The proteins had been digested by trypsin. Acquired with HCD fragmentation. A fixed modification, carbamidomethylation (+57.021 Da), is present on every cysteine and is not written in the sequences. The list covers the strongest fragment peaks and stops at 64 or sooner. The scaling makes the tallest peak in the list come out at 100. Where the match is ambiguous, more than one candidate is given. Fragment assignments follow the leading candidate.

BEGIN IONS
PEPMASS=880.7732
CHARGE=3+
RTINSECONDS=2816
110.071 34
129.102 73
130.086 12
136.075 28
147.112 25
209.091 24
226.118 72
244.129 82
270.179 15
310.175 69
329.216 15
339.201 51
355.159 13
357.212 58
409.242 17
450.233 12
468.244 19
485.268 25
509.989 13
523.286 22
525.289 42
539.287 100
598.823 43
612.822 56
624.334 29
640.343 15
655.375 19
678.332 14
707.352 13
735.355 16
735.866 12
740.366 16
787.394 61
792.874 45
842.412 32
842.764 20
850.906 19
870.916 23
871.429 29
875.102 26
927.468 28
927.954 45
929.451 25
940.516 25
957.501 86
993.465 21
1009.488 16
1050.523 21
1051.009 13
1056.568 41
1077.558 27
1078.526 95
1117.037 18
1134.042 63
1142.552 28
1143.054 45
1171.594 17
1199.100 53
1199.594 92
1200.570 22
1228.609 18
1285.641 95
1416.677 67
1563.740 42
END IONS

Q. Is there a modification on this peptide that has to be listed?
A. The answer is no.

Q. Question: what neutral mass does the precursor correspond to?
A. The value is 2639.298 Da, the product of (m/z − 1.00728) and 3.

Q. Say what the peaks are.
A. 147.11 y1 | 310.18 y2 | 409.24 y3 | 523.29 y4 | 624.33 y5 | 787.39 y6 | 957.50 y8 | 1056.57 y9 | 1171.59 y10 | 1228.61 y11 | 1285.64 y12 | 1416.68 y13 | 1563.74 y14 | 850.91 y15++ | 993.47 y18++ | 1078.53 y20++ | 1142.55 y21++ | 1199.10 y22++ | 244.13 b2 | 357.21 b3 | 485.27 b4 | 655.38 b6 | 940.52 b9 | 1077.56 b10 | 539.29 b10++ | 612.82 b11++ | 678.33 b12++ | 735.36 b14++ | 792.87 b15++ | 842.41 b16++ | 870.92 b17++ | 927.47 b18++ | 129.10 y1-H2O | 130.09 y1-NH3 | 1134.04 y21-NH3++ | 226.12 b2-H2O | 339.20 b3-H2O | 468.24 b4-NH3 | 1050.52 b20-H2O++ | 1051.01 b20-NH3++ | 329.22 a3 | 875.10 precursor-NH3+++ | 270.18 int(VGI) | 110.07 immonium H | 136.08 immonium Y | 1143.05 y21++ isotope | 1199.59 y22++ isotope

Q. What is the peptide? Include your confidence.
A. DKLQGIEVGHFMGGDVGIYTNVYK (confident, 99%)

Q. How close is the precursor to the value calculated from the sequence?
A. Expected m/z 880.7757; deviation -2.9 ppm.

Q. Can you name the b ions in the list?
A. b2, b3, b4, b6, b9, b10, b11, b12, b14, b15, b16, b17 and b18.

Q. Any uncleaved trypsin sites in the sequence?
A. The enzyme failed to cut after K2, giving a count of 1.

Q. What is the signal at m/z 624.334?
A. The ion y5 gives the peak at m/z 624.334; it corresponds to the last 5 residues (TNVYK), charge 1+.